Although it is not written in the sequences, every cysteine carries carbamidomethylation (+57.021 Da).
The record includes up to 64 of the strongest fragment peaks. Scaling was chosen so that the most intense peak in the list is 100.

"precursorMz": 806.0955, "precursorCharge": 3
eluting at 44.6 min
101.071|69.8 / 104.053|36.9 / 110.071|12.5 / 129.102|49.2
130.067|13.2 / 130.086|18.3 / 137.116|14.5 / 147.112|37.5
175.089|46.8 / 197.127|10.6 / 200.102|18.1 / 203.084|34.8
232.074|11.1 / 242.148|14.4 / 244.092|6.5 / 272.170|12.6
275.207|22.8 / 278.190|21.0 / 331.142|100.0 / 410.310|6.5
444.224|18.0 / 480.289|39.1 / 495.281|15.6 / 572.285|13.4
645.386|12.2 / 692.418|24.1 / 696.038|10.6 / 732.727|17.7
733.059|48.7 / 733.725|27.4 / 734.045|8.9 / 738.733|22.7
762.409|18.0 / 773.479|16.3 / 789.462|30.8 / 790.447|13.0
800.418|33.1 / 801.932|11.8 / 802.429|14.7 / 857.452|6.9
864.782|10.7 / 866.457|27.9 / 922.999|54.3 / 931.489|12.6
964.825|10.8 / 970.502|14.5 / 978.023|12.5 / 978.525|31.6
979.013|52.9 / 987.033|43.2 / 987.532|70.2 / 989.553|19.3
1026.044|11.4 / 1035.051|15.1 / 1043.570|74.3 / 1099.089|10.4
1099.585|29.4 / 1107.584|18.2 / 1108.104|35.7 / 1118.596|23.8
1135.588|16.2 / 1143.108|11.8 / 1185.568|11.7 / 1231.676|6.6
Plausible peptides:
- MAQLQLENKELESEKEQLKK | confident, 99%
Share of listed intensity explained: 68% | Cleavages seen: 14 of 19 | Protein match: Girdin (CCDC88A, Q3V6T2) | Protein positions: 720-739 | Neutral mass: 2415.265 Da | Order not fixed by the main ion series: N8-E10, S13-E14, E16-L18
Peaks accounted for:
331.142,b3
1043.570,y17++
987.532,y16++ iso1
101.071,imm. Q
922.999,y15++
129.102,y1-H2O
175.089,a2
987.033,y16++
147.112,y1
104.053,imm. M
203.084,b2
800.418,p-NH3+++
978.525,y16-NH3++
866.457,y14++
1118.596,y9
275.207,y2
738.733,y18+++
989.553,y8
130.086,y1-NH3
1107.584,y18++
200.102,internal-AQ
444.224,b4
762.409,y19+++
773.479,y6
1135.588,b19++
495.281,y8++
1035.051,y17-NH3++
802.429,y13++ iso1
242.148,internal-QL
572.285,b5
978.023,y16-H2O++
645.386,y5
1143.108,y19++
801.932,y13++
1185.568,b10
1099.089,y18-NH3++
857.452,y14-H2O++
1231.676,y10
244.092,internal-EN

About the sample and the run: Organism: Homo sapiens. Proteolysis was carried out with trypsin. The fragmentation method was HCD.